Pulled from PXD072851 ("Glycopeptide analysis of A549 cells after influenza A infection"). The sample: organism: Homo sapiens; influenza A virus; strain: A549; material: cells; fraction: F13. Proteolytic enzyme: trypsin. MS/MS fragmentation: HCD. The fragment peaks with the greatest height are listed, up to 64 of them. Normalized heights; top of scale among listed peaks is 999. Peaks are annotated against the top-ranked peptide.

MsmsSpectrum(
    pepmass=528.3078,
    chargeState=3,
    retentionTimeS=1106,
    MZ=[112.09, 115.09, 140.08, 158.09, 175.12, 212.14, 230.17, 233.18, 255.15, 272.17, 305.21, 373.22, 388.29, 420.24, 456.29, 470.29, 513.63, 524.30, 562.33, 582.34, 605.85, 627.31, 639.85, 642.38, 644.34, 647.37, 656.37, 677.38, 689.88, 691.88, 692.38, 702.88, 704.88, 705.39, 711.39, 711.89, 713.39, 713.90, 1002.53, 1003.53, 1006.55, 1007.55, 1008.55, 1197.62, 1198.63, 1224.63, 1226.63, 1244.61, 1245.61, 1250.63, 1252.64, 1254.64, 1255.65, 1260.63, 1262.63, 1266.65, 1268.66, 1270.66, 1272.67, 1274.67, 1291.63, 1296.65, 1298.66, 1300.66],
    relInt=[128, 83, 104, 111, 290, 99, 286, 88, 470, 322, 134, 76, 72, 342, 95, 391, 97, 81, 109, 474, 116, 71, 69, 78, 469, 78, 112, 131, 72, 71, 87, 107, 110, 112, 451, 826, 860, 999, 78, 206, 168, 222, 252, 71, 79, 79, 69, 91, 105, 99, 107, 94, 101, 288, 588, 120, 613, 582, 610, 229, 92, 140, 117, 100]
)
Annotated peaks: {"y1 +R": 175.12, "y2 +P": 272.17, "y3 +T": 373.22, "y6 +PSS": 644.34, "y8^2 +SK[TMTpro]": 582.34, "b1 +[TMTpro]-D": 420.24, "b3^2 +SK[TMTpro]": 470.29, "b5^2 +PS": 562.33, "b6^2 +S": 605.85, "b7^2 +T": 656.37, "y1-NH3": 158.09, "y2-NH3": 255.15, "y6-NH3": 627.31, "b7-H2O^2": 647.37, "imm. R-NH3": 112.09, "whole tag": 305.21}
Match: [TMTpro]-DSK[TMTpro]PSSTPR (99%)
Elemental formula: C55[13C]14H117N15[15N]4O22
Monoisotopic mass: 1581.8972 Da
Mass error: +2.8 ppm
Intensity explained: 26%
Protein: Nucleophosmin (NPM1, P06748)
Protein positions: 213-221
Taxon: Homo sapiens
Observed mass: 1581.902 Da
Order not shown by the fragments: S2-K3, P4-S5